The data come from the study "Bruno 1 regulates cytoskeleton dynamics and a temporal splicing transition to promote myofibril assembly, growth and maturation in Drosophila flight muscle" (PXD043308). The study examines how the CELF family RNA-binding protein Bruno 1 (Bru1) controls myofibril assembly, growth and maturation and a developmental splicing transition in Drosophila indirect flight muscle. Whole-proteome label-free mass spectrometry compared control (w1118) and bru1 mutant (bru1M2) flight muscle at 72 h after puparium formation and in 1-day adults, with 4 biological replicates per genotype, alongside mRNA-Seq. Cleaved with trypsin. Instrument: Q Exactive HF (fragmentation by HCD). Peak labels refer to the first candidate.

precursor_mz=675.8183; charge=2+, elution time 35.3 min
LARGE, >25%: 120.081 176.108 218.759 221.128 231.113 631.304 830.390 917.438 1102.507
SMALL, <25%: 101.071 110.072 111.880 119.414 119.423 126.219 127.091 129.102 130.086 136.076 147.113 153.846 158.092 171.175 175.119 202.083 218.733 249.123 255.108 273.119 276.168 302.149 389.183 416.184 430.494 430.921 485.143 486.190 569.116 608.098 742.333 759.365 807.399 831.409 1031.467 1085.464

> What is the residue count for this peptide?
Length: 12 residues.

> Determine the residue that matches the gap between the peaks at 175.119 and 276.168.
They sit 101.049 apart, and that matches threonine (T) (residue mass 101.048).

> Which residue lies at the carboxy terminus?
Arginine, written R.

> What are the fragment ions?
[(175.119, "y1"), (276.168, "y2"), (631.304, "y5"), (759.365, "y6"), (830.390, "y7"), (917.438, "y8"), (1031.467, "y9"), (1102.507, "y10"), (249.123, "b2"), (158.092, "y1-NH3"), (742.333, "y6-NH3"), (1085.464, "y10-NH3"), (231.113, "b2-H2O"), (302.149, "b3-H2O"), (221.128, "a2"), (202.083, "int. NS"), (255.108, "int. ANS-H2O"), (273.119, "int. ANS"), (101.071, "immonium Q"), (120.081, "immonium F")]

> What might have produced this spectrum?
FTANSAQPEETR 99%

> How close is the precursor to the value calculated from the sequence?
The m/z calculates to 675.8179, so the error is +0.7 ppm.

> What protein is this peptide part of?
Probable Golgi SNAP receptor complex member 2 (Membrin, Q9VRL2), residues 109 to 120.